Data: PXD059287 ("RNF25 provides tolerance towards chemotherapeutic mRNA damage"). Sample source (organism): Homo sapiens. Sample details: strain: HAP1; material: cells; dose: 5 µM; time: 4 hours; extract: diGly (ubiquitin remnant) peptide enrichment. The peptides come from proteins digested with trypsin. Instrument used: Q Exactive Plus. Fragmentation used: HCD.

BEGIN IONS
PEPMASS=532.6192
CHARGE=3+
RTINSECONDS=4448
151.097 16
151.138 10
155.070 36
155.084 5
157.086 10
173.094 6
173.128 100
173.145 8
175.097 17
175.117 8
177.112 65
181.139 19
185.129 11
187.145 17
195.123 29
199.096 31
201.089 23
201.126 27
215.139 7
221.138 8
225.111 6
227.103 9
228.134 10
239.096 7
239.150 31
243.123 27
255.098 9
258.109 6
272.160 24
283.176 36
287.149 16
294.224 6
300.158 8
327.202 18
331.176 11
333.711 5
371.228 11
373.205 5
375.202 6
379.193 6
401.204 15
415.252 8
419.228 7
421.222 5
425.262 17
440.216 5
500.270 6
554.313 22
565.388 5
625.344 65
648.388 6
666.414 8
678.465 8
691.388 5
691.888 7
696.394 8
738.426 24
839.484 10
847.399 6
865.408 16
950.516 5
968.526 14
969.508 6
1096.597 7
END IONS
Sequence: TVAEVQETLAEMIR[Label:13C(6)]
Confidence: 99%
Modifications: a heavy SILAC label on R14 | Theoretical neutral mass: 1594.8332 Da | Error: +1.6 ppm | Matched intensity: 37% | Backbone bonds with an ion: 12 of 13 | From protein: Gem-associated protein 5 (GEMIN5, Q8TEQ6) | Observed mass: 1594.836 Da | Residues whose order the peaks leave open: T1-V2
Marked peaks: 173.128 = a2; 181.139 = y1; 201.126 = b2; 272.160 = b3; 294.224 = y2; 300.158 = internal VAE; 401.204 = b4; 425.262 = y3; 500.270 = b5; 554.313 = y4; 625.344 = y5; 738.426 = y6; 839.484 = y7; 950.516 = y8-H2O; 968.526 = y8; 1096.597 = y9